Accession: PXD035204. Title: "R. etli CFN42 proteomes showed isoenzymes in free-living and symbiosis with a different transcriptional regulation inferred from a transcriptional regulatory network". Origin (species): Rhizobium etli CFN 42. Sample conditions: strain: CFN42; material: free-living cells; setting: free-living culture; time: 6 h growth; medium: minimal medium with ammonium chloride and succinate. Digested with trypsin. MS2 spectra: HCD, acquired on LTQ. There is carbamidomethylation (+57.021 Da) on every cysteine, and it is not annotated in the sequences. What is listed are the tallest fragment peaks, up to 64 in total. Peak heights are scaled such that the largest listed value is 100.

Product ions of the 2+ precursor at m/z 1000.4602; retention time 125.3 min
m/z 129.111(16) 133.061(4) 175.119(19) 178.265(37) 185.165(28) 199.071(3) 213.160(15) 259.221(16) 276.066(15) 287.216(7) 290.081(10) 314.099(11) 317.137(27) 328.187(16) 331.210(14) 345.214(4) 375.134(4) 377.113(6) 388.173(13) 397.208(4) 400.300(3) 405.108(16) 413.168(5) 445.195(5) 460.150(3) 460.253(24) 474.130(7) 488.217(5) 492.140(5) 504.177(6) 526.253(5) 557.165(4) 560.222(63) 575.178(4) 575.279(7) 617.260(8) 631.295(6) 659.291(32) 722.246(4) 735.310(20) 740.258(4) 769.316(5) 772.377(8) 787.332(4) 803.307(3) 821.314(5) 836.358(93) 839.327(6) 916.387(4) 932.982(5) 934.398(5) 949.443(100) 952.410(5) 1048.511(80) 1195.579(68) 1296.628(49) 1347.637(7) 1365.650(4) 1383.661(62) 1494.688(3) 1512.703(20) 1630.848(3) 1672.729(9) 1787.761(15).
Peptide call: IVDCESTFVITCDEGVR (99%)
Chemical formula: C83H134N22O31S2 | Calculated mass: 1998.9027 Da | Precursor error: +1.6 ppm | Backbone bonds with an ion: 14 of 16 | Protein: Acetyl-coenzyme A synthetase (acsA, Q2K2T1) | Protein positions: 173-189 | Measured neutral mass: 1998.906 Da
What each peak is:
- y1, 175.119
- y3, 331.210
- y4, 460.253
- y5, 575.279
- y6, 735.310
- y7, 836.358
- y8, 949.443
- y9, 1048.511
- y10, 1195.579
- y11, 1296.628
- y12, 1383.661
- y13, 1512.703
- y14, 1672.729
- y15, 1787.761
- b2, 213.160
- b3, 328.187
- b4, 488.217
- b5, 617.260
- b8, 952.410
- y12-H2O, 1365.650
- y13-H2O, 1494.688
- b7-H2O, 787.332
- b8-H2O, 934.398
- a2, 185.165
- internal DC, 276.066
- internal CE, 290.081
- internal VDC, 375.134
- internal CES, 377.113
- internal DCE, 405.108
- internal DCES, 492.140
- internal VDCE, 504.177